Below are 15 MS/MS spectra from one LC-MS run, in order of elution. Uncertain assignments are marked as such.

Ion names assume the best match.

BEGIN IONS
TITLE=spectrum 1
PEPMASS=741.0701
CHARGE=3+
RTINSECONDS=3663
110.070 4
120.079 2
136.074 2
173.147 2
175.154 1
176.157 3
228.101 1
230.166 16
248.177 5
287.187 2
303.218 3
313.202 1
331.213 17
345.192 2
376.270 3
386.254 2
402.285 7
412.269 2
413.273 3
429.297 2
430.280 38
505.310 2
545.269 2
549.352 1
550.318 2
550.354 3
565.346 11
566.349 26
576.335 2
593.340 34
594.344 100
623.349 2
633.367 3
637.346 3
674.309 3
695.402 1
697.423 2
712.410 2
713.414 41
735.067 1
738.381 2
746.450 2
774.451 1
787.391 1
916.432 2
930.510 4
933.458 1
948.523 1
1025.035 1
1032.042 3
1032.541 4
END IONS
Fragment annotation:
376.27: y_1+ +K[TMT6plex]
505.31: y_2+ +E
633.37: y_3+ +Q
746.45: y_4+ +I
948.52: y_5+ +W[Oxidation]
774.45: y_8++ +LEK[TMT6plex]
345.19: b_1+ +[TMT6plex]-D
545.27: b_3+ +AE
674.31: b_4+ +E
787.39: b_5+ +L
916.43: b_6+ +E
637.35: b_7++ +K[TMT6plex]
738.38: b_8++ +W[Oxidation]
930.51: y_5-H2O+
735.07: precursor-H2O+++
230.17: tag ion
Sequence: [TMT6plex]-DAEELEK[TMT6plex]W[Oxidation]IQEK[TMT6plex]
Match probability: 40%
Competing matches: none close

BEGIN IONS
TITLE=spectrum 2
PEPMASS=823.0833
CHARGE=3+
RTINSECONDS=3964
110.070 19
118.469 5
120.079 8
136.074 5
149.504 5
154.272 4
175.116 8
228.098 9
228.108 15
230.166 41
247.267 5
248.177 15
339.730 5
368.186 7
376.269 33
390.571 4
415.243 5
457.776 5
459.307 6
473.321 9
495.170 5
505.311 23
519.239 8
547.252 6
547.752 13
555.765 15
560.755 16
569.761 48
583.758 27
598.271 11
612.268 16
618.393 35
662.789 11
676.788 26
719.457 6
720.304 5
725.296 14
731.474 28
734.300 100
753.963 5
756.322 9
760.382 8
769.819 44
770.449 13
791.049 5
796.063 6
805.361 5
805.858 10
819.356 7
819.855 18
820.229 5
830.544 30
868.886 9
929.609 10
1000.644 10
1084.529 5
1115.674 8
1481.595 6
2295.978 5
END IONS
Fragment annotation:
376.27: y_1+ +K[TMT6plex]
505.31: y_2+ +E
618.39: y_3+ +L
731.47: y_4+ +I
830.54: y_5+ +V
929.61: y_6+ +V
1000.64: y_7+ +A
1115.67: y_8+ +D
583.76: b_9++
612.27: b_10++ +G
676.79: b_11++ +E
734.30: b_12++ +D
769.82: b_13++ +A
819.36: b_14++ +V
868.89: b_15++ +V
725.30: b_12-H2O++
110.07: imm. H
230.17: tag ion
Sequence: [TMT6plex]-VNEDS[Dehydrated]GDTHGEDAVVILEK[TMT6plex]
Match probability: 25%
Competing matches: [TMT6plex]-VNEDSGDT[Dehydrated]HGEDAVVILEK[TMT6plex] (confidence 25%); [TMT6plex]-VNED[Dehydrated]SGDTHGEDAVVILEK[TMT6plex] (confidence 15%); [TMT6plex]-VNEDSGD[Dehydrated]THGEDAVVILEK[TMT6plex] (confidence 15%)
The doubt is over which residue is modified.

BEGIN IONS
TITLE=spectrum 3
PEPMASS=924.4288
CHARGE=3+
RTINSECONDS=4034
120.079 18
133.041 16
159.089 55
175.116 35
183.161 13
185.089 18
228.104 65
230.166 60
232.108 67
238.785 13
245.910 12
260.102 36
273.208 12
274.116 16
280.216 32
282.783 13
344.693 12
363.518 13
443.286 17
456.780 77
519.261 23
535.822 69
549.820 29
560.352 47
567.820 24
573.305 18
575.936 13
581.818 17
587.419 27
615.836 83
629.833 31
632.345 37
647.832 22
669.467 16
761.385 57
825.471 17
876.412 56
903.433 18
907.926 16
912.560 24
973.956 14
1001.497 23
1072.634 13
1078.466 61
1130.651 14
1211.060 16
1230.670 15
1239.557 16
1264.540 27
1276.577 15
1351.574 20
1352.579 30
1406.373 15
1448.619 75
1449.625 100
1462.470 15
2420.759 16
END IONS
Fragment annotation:
175.12: y_1+ +R
519.26: y_4+ +IC[Carbamidomethyl]A
632.35: y_5+ +I
761.39: y_6+ +E
876.41: y_7+ +D
1078.47: y_9+ +SD
1264.54: y_10+ +W
1351.57: y_11+ +S
1448.62: y_12+ +P
587.42: b_1+ +[TMT6plex]-K[TMT6plex]
581.82: b_5++
573.31: b_5-NH3++
133.04: imm. C(cam)
159.09: imm. W
230.17: tag ion
1352.58: y_11+ isotope
1449.63: y_12+ isotope
Sequence: [TMT6plex]-K[TMT6plex]M[Oxidation]QNWC[Carbamidomethyl]PSWSDDEIIC[Carbamidomethyl]AR selected as M+1
Match probability: 85%
Competing matches: [TMT6plex]-K[TMT6plex]MQNW[Oxidation]C[Carbamidomethyl]PSWSDDEIIC[Carbamidomethyl]AR selected as M+1 (confidence 10%)
The doubt is over which residue is modified.

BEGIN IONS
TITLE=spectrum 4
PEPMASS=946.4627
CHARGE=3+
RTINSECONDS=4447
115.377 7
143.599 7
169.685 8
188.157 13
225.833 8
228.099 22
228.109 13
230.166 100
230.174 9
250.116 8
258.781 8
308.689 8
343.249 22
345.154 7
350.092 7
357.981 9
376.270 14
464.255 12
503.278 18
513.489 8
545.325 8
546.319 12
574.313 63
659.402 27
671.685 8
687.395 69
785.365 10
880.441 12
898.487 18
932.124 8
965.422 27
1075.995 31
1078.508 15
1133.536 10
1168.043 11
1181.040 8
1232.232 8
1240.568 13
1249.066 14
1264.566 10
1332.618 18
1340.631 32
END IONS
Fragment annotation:
376.27: y_1+ +K[TMT6plex]
965.42: y_6+
1078.51: y_7+ +L
1264.57: y_9+ +GE
1076.00: y_16++
1168.04: y_18++ +AI
343.25: b_1+ +[TMT6plex]-L
503.28: b_2+ +C[Carbamidomethyl]
574.31: b_3+ +A
687.40: b_4+ +I
898.49: b_6+ +PN
880.44: b_13++
1181.04: b_18-H2O++
546.32: a_3+
659.40: a_4+
345.15: int C[Carbamidomethyl]AI
230.17: tag ion
Sequence: [TMT6plex]-LC[Carbamidomethyl]AIPNLRENYGELADC[Carbamidomethyl]C[Carbamidomethyl]T[Dehydrated]K[TMT6plex]
Match probability: 45%
Competing matches: [TMT6plex]-LC[Carbamidomethyl]AIPNLRENYGELAD[Dehydrated]C[Carbamidomethyl]C[Carbamidomethyl]TK[TMT6plex] (confidence 45%)
The doubt is over which residue is modified.

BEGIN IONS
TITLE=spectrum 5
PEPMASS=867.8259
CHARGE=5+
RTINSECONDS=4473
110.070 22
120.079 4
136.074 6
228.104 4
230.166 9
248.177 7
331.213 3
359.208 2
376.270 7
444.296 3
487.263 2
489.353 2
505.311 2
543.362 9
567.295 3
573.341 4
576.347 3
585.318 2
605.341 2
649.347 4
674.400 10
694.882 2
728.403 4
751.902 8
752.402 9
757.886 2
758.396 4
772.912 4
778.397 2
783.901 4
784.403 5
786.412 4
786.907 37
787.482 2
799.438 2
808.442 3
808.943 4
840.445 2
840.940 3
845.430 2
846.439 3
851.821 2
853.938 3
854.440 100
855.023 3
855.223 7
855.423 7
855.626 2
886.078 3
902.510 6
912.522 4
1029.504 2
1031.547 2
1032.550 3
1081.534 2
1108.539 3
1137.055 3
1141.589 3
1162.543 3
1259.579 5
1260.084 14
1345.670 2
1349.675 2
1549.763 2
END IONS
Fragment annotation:
376.27: y_1+ +K[TMT6plex]
505.31: y_2+ +E
576.35: y_3+ +A
605.34: y_6++ +M[Oxidation]K[TMT6plex]E
783.90: y_9++ +NQD
840.45: y_10++ +I
331.21: b_1+ +[TMT6plex]-T
444.30: b_2+ +L
543.36: b_3+ +V
674.40: b_4+ +M
787.48: b_5+ +L
902.51: b_6+ +D
1031.55: b_7+ +E
1345.67: b_10+ +QGE
1108.54: b_17++
1137.06: b_18++ +G
1259.58: b_20++ +MN
573.34: y_6-CH4SO++
1549.76: y_9-NH3+
751.90: y_9-CH4SO++
808.44: y_10-CH4SO++
1141.59: b_8-H2O+
110.07: imm. H
230.17: tag ion
752.40: y_9-CH4SO++ isotope
784.40: y_9++ isotope
808.94: y_10-CH4SO++ isotope
840.94: y_10++ isotope
1032.55: b_7+ isotope
1260.08: b_20++ isotope
Sequence: [TMT6plex]-TLVMLDEQGEQ[Deamidated]LDRVEEGMNHINQDM[Oxidation]K[TMT6plex]EAEK[TMT6plex] selected as M+1
Match probability: 65%
Competing matches: [TMT6plex]-TLVMLDEQGEQLDRVEEGMN[Deamidated]HINQDM[Oxidation]K[TMT6plex]EAEK[TMT6plex] selected as M+1 (confidence 15%); [TMT6plex]-TLVMLDEQGEQ[Deamidated]LDRVEEGMN[Deamidated]HINQDM[Oxidation]K[TMT6plex]EAEK[TMT6plex] (confidence 5%)
A deamidated peptide is hard to tell from a heavier isotope of the unmodified one.

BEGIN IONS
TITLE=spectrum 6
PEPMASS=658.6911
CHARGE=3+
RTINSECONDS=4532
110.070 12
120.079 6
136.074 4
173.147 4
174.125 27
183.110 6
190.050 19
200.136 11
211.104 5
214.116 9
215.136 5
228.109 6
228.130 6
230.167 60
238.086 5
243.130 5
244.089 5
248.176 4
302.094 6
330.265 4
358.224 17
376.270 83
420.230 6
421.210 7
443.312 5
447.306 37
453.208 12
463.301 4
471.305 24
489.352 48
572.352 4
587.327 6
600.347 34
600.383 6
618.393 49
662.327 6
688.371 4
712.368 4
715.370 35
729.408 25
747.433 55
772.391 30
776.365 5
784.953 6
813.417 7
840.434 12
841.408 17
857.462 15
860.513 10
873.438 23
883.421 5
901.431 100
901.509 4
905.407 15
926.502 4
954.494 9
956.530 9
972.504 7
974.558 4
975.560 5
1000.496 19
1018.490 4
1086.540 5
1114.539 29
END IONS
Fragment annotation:
376.27: y_1+ +K[TMT6plex]
489.35: y_2+ +L
618.39: y_3+ +E
747.43: y_4+ +E
860.51: y_5+ +I
974.56: y_6+ +N
358.22: b_1+ +[TMT6plex]-Q
471.31: b_2+ +L
600.35: b_3+ +E
715.37: b_4+ +N[Deamidated]
772.39: b_5+ +G
901.43: b_6+ +E
1000.50: b_7+ +V
1114.54: b_8+ +N
600.38: y_3-H2O+
883.42: b_6-H2O+
443.31: a_2+
572.35: a_3+
873.44: a_6+
972.50: a_7+
1086.54: a_8+
200.14: int NI-CO
214.12: int VN
215.14: int LE-CO
228.13: int NI
243.13: int LE
302.09: int EN[Deamidated]G
230.17: tag ion
Sequence: [TMT6plex]-QLEN[Deamidated]GEVNIEELK[TMT6plex]
Match probability: 99%
Competing matches: none close

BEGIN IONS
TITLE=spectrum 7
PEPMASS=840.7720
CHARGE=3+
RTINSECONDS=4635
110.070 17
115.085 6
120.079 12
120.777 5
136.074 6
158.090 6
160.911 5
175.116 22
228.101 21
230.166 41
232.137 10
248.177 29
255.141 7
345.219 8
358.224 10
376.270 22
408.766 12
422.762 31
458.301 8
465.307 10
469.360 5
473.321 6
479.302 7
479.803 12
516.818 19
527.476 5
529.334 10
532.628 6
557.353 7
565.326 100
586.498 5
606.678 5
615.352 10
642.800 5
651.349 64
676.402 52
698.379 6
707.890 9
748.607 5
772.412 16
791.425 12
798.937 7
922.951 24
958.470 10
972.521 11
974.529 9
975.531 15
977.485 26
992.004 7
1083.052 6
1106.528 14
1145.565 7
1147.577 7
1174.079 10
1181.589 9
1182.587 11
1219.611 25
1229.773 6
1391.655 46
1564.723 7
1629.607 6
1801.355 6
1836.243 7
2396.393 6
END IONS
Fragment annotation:
175.12: y_1+ +R
232.14: y_2+ +G
345.22: y_3+ +L
458.30: y_4+ +L
676.40: y_6+ +AF
791.43: y_7+ +D
977.49: y_9+ +GE
1106.53: y_10+ +E
1219.61: y_11+ +I
1391.66: y_13+ +GD
358.22: b_1+ +[TMT6plex]-Q
422.76: b_3++ +K[TMT6plex]E
479.30: b_4++ +L
565.33: b_6++ +GN[Deamidated]
651.35: b_8++ +GD
707.89: b_9++ +I
772.41: b_10++ +E
922.95: b_13++ +GED
958.47: b_14++ +A
158.09: y_1-NH3+
120.08: imm. F
230.17: tag ion
Sequence: [TMT6plex]-QK[TMT6plex]ELGN[Deamidated]GDIEGEDAFLLGR
Match probability: 99%
Competing matches: none close

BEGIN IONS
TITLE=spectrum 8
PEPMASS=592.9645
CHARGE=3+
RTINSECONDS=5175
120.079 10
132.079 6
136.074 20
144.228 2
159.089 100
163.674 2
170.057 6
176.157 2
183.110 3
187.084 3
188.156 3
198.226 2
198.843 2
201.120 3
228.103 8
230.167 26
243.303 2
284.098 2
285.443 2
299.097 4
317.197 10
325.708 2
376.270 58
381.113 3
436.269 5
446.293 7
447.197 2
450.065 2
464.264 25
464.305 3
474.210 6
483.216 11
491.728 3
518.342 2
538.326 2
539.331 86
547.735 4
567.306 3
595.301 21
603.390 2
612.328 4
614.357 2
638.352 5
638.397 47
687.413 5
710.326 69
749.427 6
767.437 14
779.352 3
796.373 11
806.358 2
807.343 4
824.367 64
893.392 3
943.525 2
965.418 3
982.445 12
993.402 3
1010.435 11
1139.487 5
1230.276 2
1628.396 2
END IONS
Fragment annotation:
376.27: y_1+ +K[TMT6plex]
539.33: y_2+ +Y
638.40: y_3+ +V
767.44: y_4+ +E
317.20: b_1+ +[TMT6plex]-S
464.26: b_2+ +F
595.30: b_3+ +M
710.33: b_4+ +N[Deamidated]
824.37: b_5+ +N
1010.44: b_6+ +W
1139.49: b_7+ +E
749.43: y_4-H2O+
806.36: b_5-H2O+
807.34: b_5-NH3+
436.27: a_2+
567.31: a_3+
796.37: a_5+
982.45: a_6+
120.08: imm. F
136.07: imm. Y
159.09: imm. W
230.17: tag ion
Sequence: [TMT6plex]-SFMN[Deamidated]NWEVYK[TMT6plex]
Match probability: 98%
Competing matches: none close

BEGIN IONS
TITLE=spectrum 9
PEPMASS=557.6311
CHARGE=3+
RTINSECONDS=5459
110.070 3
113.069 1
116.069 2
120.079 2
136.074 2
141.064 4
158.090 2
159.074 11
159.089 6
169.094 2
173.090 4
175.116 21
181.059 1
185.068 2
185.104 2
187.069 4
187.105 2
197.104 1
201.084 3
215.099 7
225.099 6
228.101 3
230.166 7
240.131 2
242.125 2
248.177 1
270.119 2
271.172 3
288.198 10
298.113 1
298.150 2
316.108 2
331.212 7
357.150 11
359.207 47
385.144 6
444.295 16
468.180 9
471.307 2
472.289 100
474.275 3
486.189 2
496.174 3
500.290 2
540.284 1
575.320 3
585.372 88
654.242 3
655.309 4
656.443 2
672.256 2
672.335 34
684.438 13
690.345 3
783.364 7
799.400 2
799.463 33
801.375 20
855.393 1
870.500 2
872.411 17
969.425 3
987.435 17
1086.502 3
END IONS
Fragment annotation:
175.12: y_1+ +R
288.20: y_2+ +I
474.28: y_3+ +W
575.32: y_4+ +T
672.34: y_5+ +D[Dehydrated]
801.38: y_6+ +E
872.41: y_7+ +A
987.44: y_8+ +D
1086.50: y_9+ +V
359.21: b_1+ +[TMT6plex]-E
472.29: b_2+ +L
585.37: b_3+ +I
684.44: b_4+ +V
799.46: b_5+ +D
870.50: b_6+ +A
158.09: y_1-NH3+
271.17: y_2-NH3+
655.31: y_5-NH3+
783.36: y_6-H2O+
855.39: y_7-NH3+
969.43: y_8-H2O+
331.21: a_1+
444.30: a_2+
656.44: a_4+
159.07: int DA-CO
173.09: int AE-CO
187.07: int DA
187.11: int VD-CO
201.08: int AE
215.10: int VD
316.11: int DAE
385.14: int D[Dehydrated]TW
159.09: imm. W
230.17: tag ion
Sequence: [TMT6plex]-ELIVDAED[Dehydrated]TWIR
Match probability: 45%
Competing matches: [TMT6plex]-ELIVDAEDT[Dehydrated]WIR (confidence 40%)
The doubt is over which residue is modified.

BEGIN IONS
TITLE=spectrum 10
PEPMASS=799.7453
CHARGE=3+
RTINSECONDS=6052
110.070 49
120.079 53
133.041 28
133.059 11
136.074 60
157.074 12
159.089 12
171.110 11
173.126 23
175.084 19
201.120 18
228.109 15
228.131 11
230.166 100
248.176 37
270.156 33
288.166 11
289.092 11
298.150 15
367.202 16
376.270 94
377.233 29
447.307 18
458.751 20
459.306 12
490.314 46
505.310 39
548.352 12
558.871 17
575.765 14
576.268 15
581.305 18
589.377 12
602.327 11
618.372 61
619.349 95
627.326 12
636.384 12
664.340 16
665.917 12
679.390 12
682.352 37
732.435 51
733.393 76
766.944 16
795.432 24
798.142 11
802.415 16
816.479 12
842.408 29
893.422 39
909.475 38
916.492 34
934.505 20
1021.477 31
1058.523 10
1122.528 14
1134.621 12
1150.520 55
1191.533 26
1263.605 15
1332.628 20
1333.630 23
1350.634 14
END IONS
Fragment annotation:
376.27: y_1+ +K[TMT6plex]
505.31: y_2+ +E
619.35: y_3+ +N
732.44: y_4+ +I
934.51: y_5+ +W[Oxidation]
1134.62: y_7+ +SL
377.23: b_1+ +[TMT6plex]-F
490.31: b_2+ +L
618.37: b_3+ +Q
733.39: b_4+ +D
893.42: b_5+ +C[Carbamidomethyl]
1021.48: b_6+ +Q
1150.52: b_7+ +E
1263.61: b_8+ +L
1350.63: b_9+ +S
602.33: y_3-NH3+
916.49: y_5-H2O+
458.75: y_5-H2O++
1332.63: b_9-H2O+
1122.53: a_7+
173.13: int LS-CO
201.12: int LS
228.13: int IN
289.09: int C[Carbamidomethyl]Q
120.08: imm. F
133.04: imm. C(cam)
159.09: imm. W
230.17: tag ion
1333.63: b_9-H2O+ isotope
Sequence: [TMT6plex]-FLQDC[Carbamidomethyl]QELSLW[Oxidation]INEK[TMT6plex]
Match probability: 90%
Competing matches: none close

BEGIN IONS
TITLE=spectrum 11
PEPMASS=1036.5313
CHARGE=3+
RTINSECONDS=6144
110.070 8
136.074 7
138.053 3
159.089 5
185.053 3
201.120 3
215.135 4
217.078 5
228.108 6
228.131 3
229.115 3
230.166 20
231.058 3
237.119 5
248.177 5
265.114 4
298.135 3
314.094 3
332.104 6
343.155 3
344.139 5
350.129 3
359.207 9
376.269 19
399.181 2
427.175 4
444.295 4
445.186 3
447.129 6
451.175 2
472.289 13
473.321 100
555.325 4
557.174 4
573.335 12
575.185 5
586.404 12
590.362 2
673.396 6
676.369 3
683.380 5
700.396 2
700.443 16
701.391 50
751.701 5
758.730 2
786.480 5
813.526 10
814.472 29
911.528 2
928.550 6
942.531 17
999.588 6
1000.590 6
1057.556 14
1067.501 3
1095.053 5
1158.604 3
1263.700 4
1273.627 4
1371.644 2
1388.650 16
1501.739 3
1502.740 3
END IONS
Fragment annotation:
376.27: y_1+ +K[TMT6plex]
473.32: y_2+ +P
586.40: y_3+ +L
700.44: y_4+ +N
813.53: y_5+ +L
928.55: y_6+ +D
999.59: y_7+ +A
1263.70: y_9+ +TY
359.21: b_1+ +[TMT6plex]-E
472.29: b_2+ +I
573.34: b_3+ +T
701.39: b_4+ +Q
814.47: b_5+ +I
942.53: b_6+ +Q
1057.56: b_7+ +D
1158.60: b_8+ +T
1273.63: b_9+ +N[Deamidated]
1388.65: b_10+ +D
1501.74: b_11+ +I
911.53: y_6-NH3+
555.33: b_3-H2O+
683.38: b_4-H2O+
444.30: a_2+
673.40: a_4+
786.48: a_5+
201.12: int DI-CO
215.14: int IT
217.08: int DT
228.13: int IN
229.12: int DI
231.06: int N[Deamidated]D
237.12: int TY-CO
265.11: int TY
314.09: int DTN[Deamidated]-H2O
332.10: int DTN[Deamidated]
343.16: int DIN
344.14: int N[Deamidated]DI
350.13: int YAD
445.19: int TN[Deamidated]DI
447.13: int DTN[Deamidated]D
451.18: int TYAD
136.07: imm. Y
230.17: tag ion
1000.59: y_7+ isotope
1502.74: b_11+ isotope
Sequence: [TMT6plex]-EITQIQDTN[Deamidated]DINDITYADLNLPK[TMT6plex] selected as M+1
Match probability: 85%
Competing matches: none close

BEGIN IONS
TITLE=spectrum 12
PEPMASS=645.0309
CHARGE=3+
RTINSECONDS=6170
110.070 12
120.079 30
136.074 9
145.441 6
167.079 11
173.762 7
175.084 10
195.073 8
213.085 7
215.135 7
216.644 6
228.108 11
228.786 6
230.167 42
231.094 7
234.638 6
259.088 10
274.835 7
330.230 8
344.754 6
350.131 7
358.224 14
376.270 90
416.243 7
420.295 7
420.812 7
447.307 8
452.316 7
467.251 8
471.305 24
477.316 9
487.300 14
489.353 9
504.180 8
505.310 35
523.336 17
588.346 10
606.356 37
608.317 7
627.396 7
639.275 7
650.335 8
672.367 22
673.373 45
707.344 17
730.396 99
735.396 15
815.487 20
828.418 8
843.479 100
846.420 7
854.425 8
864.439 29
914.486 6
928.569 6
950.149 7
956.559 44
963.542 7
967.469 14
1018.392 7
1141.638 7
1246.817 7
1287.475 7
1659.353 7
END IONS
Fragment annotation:
376.27: y_1+ +K[TMT6plex]
505.31: y_2+ +E
606.36: y_3+ +T
735.40: y_4+ +E
864.44: y_5+ +E
358.22: b_1+ +[TMT6plex]-Q
471.31: b_2+ +L
673.37: b_3+ +W[Oxidation]
730.40: b_4+ +G
843.48: b_5+ +L
956.56: b_6+ +L
487.30: y_2-H2O+
588.35: y_3-H2O+
846.42: y_5-H2O+
330.23: a_1+
815.49: a_5+
928.57: a_6+
213.09: int ET-H2O
231.09: int ET
259.09: int EE
230.17: tag ion
Sequence: [TMT6plex]-QLW[Oxidation]GLLIEETEK[TMT6plex]
Match probability: 75%
Competing matches: none close

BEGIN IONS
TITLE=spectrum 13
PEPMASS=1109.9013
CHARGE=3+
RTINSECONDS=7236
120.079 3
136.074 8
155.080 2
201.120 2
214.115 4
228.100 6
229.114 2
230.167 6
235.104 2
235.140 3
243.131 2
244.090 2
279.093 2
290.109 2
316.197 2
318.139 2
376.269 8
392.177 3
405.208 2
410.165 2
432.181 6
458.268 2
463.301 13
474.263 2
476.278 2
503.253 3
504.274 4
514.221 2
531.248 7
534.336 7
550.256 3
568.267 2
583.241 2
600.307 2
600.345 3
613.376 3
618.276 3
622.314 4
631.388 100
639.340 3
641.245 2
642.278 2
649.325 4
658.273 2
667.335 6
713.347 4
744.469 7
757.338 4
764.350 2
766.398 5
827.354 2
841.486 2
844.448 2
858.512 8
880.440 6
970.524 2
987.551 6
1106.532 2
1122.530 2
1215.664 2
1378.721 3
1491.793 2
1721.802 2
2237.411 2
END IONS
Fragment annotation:
376.27: y_1+ +K[TMT6plex]
463.30: y_2+ +S
534.34: y_3+ +A
631.39: y_4+ +P
316.20: y_4++
744.47: y_5+ +L
858.51: y_6+ +N
987.55: y_7+ +E
1215.66: y_9+ +DL
1378.72: y_10+ +Y
1491.79: y_11+ +L
667.34: b_6+
766.40: b_7+ +V
880.44: b_8+ +N
1106.53: b_10+ +PE
613.38: y_4-H2O+
841.49: y_6-NH3+
970.52: y_7-NH3+
649.33: b_6-H2O+
235.14: a_2+
639.34: a_6+
155.08: int PG
201.12: int SL
214.12: int VN
229.11: int DL
235.10: int SF
243.13: int LE
244.09: int EN
279.09: int YD
318.14: int PGY
392.18: int LYD
405.21: int GSFL
432.18: int PGYN
474.26: int FLVN
531.25: int PGYNV
618.28: int PGYNVS
658.27: int PEPGYN
120.08: imm. F
136.07: imm. Y
230.17: tag ion
Sequence: VYGSFLVNPEPGYNVSLLYDLENLPASK[TMT6plex]
Match probability: 90%
Competing matches: none close

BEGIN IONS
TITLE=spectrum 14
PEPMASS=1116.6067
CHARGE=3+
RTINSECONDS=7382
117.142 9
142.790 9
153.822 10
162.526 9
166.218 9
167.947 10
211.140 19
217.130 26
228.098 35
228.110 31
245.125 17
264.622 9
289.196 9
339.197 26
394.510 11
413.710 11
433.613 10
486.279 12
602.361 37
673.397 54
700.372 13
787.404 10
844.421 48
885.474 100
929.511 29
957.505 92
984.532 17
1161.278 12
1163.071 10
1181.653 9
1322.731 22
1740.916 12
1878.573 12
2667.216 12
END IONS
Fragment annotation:
602.36: y_3+ +PEK[TMT6plex]
673.40: y_4+ +A
885.47: y_6+ +PD
984.53: y_7+ +V
1322.73: y_10+ +PLQ
486.28: b_3+ +[TMT6plex]-GQA
700.37: b_5+ +VD
787.40: b_6+ +S
844.42: b_7+ +G
957.51: b_8+ +I
929.51: a_8+
211.14: int IP
217.13: int PF-CO
245.13: int PF
339.20: int PLQ
Sequence: [TMT6plex]-GQAVDSGIPLLSVSDPFIPLQVPDAPEK[TMT6plex]
Match probability: 90%
Competing matches: none close

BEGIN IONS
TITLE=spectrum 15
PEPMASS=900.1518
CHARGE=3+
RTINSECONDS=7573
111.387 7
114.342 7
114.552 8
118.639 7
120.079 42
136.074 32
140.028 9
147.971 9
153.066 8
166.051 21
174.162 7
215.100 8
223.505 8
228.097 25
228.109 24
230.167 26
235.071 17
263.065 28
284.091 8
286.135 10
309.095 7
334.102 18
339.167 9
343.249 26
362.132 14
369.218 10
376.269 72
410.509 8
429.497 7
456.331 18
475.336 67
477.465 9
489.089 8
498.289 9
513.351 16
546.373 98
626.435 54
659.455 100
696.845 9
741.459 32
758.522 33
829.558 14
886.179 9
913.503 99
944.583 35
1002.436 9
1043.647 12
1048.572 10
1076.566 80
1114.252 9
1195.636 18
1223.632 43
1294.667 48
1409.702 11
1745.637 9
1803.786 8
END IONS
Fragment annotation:
376.27: y_1+ +K[TMT6plex]
475.34: y_2+ +V
546.37: y_3+ +A
659.46: y_4+ +L
758.52: y_5+ +V
829.56: y_6+ +A
944.58: y_7+ +D
1043.65: y_8+ +V
343.25: b_1+ +[TMT6plex]-I
456.33: b_2+ +I
513.35: b_3+ +G
626.44: b_4+ +I
741.46: b_5+ +N[Deamidated]
913.50: b_7+ +GD
1076.57: b_8+ +Y
1223.63: b_9+ +F
1294.67: b_10+ +A
1409.70: b_11+ +N[Deamidated]
1048.57: a_8+
1195.64: a_9+
215.10: int VD
235.07: int N[Deamidated]M[Oxidation]-CO
263.07: int N[Deamidated]M[Oxidation]
286.14: int GIN[Deamidated]
334.10: int AN[Deamidated]M[Oxidation]
362.13: int N[Deamidated]M[Oxidation]V
120.08: imm. F
136.07: imm. Y
230.17: tag ion
Sequence: [TMT6plex]-IIGIN[Deamidated]GDYFAN[Deamidated]M[Oxidation]VVDAVLAVK[TMT6plex]
Match probability: 95%
Competing matches: [TMT6plex]-IIGIN[Deamidated]GDYFANM[Oxidation]VVDAVLAVK[TMT6plex] selected as M+1 (confidence 5%)
A deamidated peptide is hard to tell from a heavier isotope of the unmodified one.

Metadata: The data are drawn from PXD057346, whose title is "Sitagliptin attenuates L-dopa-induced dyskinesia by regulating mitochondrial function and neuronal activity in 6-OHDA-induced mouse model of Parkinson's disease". The origin of the sample is Mus musculus. The study tests whether sitagliptin, an antidiabetic drug, reduces L-dopa-induced dyskinesia in a mouse model of Parkinson's disease made by unilateral 6-OHDA lesion. Lesioned mice received L-dopa with vehicle or with sitagliptin for 11 days, and striatal proteomes were compared by TMT 11-plex labelling with high-pH fractionation. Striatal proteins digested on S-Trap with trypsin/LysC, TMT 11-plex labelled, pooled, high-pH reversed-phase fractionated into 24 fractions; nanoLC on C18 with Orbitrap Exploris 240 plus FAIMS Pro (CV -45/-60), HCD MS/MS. The sample: run type: fraction series; material: striatum; mixed conditions: vehicle + L-dopa and sitagliptin + L-dopa; fraction: fraction 07. Digestion enzyme: trypsin. Instrument used: Orbitrap Exploris 240. Fragmentation used: HCD.